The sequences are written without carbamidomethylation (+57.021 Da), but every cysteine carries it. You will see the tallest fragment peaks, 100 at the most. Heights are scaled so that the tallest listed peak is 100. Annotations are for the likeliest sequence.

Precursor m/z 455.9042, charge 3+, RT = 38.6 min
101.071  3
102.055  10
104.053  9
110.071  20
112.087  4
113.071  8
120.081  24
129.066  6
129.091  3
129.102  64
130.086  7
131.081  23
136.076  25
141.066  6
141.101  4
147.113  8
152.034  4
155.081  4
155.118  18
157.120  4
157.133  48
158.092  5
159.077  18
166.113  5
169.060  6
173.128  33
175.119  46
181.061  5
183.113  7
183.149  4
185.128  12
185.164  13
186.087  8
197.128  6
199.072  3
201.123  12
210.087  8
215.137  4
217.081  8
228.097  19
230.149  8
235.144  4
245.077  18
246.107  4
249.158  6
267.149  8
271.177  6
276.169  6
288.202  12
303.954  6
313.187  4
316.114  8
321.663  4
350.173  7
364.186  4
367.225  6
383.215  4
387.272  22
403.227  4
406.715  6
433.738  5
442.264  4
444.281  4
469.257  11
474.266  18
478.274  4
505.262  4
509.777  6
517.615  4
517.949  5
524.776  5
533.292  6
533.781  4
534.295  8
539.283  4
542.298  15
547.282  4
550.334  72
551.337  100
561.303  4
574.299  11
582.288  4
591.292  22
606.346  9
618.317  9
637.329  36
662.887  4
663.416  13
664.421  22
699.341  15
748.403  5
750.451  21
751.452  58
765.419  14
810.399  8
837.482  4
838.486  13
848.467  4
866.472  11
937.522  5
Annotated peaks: 175.12 = y1 | 403.23 = y3 | 474.27 = y4 | 637.33 = y5 | 765.42 = y6 | 383.22 = y6^2+ | 866.47 = y7 | 433.74 = y7^2+ | 469.26 = y8^2+ | 533.78 = y9^2+ | 591.29 = y10^2+ | 185.13 = b2 | 158.09 = y1-17 | 748.40 = y6-17 | 848.47 = y7-18 | 524.78 = y9-18^2+ | 582.29 = y10-18^2+ | 157.13 = a2 | 316.11 = internal-DEA | 102.06 = imm E | 112.09 = imm R-17 | 136.08 = imm Y
Ranking:
  ALDEATKYALDR (98%)
Formula: C59H96N16O21 | Monoisotopic mass: 1364.6936 Da | Intensity explained: 24% | Bond coverage: 9 of 11 | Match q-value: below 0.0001 | From protein: Medium-chain specific acyl-CoA dehydrogenase, mitochondrial (Acadm, P45952) | Species: Mus musculus | Stretches of unproven order: A1-L2, L10-D11

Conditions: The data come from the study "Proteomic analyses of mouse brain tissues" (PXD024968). The material is from Mus musculus. Digest: trypsin. The peptide ions were fragmented by HCD; the mass spectrometer was Q Exactive HF.